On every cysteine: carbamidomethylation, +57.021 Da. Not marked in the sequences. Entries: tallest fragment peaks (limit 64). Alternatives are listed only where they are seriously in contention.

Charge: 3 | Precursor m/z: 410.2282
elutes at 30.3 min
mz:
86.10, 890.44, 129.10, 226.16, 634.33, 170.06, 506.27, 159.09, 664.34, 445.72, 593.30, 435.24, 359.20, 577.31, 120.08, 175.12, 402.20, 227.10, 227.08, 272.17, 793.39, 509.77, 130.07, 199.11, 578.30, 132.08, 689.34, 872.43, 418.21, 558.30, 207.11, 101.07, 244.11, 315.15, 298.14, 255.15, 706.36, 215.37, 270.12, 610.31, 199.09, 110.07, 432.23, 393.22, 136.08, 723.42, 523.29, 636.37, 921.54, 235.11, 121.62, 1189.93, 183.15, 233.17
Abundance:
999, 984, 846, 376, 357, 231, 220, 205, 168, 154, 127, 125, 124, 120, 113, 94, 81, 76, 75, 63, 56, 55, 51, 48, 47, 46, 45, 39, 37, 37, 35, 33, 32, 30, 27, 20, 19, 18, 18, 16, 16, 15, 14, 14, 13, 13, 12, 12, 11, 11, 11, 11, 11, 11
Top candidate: IPKPEASFSPR (prob. 99%)
Modified residues: none
Monoisotopic mass: 1227.6612 Da
Species: Homo sapiens
Observed mass: 1227.663 Da
Residues the ladder does not order: none
Peak assignments:
y1 175.12
y2 272.17
y3 359.20
y4 506.27
y5 593.30
y6 664.34
y7 793.39
y8 890.44
y8^2 445.72
y9^2 509.77
y10^2 558.30
b6 636.37
y2-17 255.15
y8-18 872.43
a2 183.15
internal PE-28 199.11
internal SF-28 207.11
internal PK 226.16
internal PE 227.10
internal SF 235.11
internal PKPEA 523.29
imm(L/I) 86.10
imm(F) 120.08

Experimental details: Taxon: Homo sapiens. Conditions of this sample: material: depleted plasma; treatment: adalimumab; clinical group: axial spondyloarthritis, responder. Protease: trypsin. What were the spectra measured on? Q Exactive HF.